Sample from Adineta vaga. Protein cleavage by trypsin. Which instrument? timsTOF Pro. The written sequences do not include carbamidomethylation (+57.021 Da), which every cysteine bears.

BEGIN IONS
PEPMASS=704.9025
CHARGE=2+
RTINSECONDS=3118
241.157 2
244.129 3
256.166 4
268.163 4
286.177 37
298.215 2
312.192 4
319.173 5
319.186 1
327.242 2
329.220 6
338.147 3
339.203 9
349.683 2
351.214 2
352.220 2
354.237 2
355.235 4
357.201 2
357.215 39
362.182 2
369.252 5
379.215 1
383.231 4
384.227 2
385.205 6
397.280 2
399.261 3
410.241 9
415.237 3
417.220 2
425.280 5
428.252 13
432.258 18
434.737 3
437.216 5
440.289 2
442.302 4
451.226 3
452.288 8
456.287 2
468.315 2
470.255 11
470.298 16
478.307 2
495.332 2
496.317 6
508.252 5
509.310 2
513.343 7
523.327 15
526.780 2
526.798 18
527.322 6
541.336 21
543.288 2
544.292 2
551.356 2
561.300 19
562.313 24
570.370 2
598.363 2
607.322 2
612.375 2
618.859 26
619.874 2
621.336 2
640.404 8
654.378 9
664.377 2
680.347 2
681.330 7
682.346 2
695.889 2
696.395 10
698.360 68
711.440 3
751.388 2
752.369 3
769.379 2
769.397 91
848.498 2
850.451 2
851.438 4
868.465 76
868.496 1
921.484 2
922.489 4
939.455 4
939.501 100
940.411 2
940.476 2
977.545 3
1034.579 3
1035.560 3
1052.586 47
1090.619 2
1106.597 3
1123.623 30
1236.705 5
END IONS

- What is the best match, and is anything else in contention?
  TALALAVAHELGSR (prob. 99%)

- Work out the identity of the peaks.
  int ALA at 256.166; b3-18 at 268.163; b3 at 286.177; int LAL at 298.215; y3 at 319.173; a4 at 329.220; int AHE at 338.147; b4-18 at 339.203; int ALAV at 355.235; b4 at 357.215; int ALAL at 369.252; y7^2+ at 385.205; y4 at 432.258; y8^2+ at 434.737; int VAHE at 437.216; a5 at 442.302; b5-18 at 452.288; y9^2+ at 470.255; b5 at 470.298; a6 at 513.343; b6-18 at 523.327; y10^2+ at 526.798; b6 at 541.336; y5-18 at 543.288; y5 at 561.300; y11^2+ at 562.313; y12^2+ at 618.859; b7 at 640.404; y13^2+ at 654.378; y6-18 at 680.347; y6-17 at 681.330; p-18^2+ at 695.889; y6 at 698.360; b8 at 711.440; y7-18 at 751.388; y7-17 at 752.369; y7 at 769.397; b9 at 848.498; y8-18 at 850.451; y8-17 at 851.438; y8 at 868.465; y9-18 at 921.484; y9 at 939.501; b10 at 977.545; y10-18 at 1034.579; y10-17 at 1035.560; y10 at 1052.586; b11 at 1090.619; y11-17 at 1106.597; y11 at 1123.623; y12 at 1236.705